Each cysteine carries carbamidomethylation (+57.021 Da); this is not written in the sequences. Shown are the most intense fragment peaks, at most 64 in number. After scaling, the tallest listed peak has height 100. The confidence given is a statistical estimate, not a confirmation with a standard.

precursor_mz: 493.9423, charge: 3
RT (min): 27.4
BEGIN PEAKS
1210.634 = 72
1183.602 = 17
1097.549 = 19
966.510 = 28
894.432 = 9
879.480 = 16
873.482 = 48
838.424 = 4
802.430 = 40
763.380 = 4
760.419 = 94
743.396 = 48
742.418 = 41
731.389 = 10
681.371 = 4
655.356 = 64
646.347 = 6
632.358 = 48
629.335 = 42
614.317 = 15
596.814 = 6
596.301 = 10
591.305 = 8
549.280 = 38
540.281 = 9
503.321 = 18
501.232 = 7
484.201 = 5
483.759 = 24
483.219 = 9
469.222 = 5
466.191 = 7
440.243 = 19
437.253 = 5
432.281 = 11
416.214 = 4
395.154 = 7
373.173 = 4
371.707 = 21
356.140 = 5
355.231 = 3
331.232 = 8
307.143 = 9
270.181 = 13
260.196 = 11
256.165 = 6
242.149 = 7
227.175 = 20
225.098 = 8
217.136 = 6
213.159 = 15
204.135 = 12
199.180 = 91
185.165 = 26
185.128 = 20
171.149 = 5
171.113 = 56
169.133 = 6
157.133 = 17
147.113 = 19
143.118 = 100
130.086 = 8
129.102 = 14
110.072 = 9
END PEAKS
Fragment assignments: 147.113 = y1+; 204.135 = y2+; 416.214 = y4+; 629.335 = y6+; 742.418 = y7+; 879.480 = y8+; 440.243 = y8++; 966.510 = y9+; 483.759 = y9++; 1097.549 = y10+; 549.280 = y10++; 1210.634 = y11+; 655.356 = y12++; 171.113 = b2+; 270.181 = b3+; 129.102 = y1-H2O+; 130.086 = y1-NH3+; 596.814 = y11-H2O++; 646.347 = y12-H2O++; 143.118 = a2+; 185.165 = VL-CO internal; 213.159 = VL internal; 225.098 = SH internal; 356.140 = MSH internal; 469.222 = LMSH internal; 110.072 = Imm-H
Call: AVVLMSHLGRPDGK, probability 0.99
Intensity explained: 50%; Bonds covered: 10 of 13; Order taken from the database: A1-V2, G9-R10, P11-D12
Another precursor seems to contribute: LLQEATAIK [z=2] - 227.175 = b2+; 260.196 = y2+; 331.232 = y3+; 355.231 = b3+; 432.281 = y4+; 503.321 = y5+; 632.358 = y6+; 760.419 = y7+

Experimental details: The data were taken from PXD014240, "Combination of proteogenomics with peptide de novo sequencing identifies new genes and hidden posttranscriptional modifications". The sample was obtained from Sordaria macrospora. Sample conditions: strain: R19027 (wild type); genotype: wild type; genome: PRJNA391581; material: mycelium; time: 7 days; medium: BMM liquid medium; method: trypsin digestion, pH 8. The protease used was trypsin.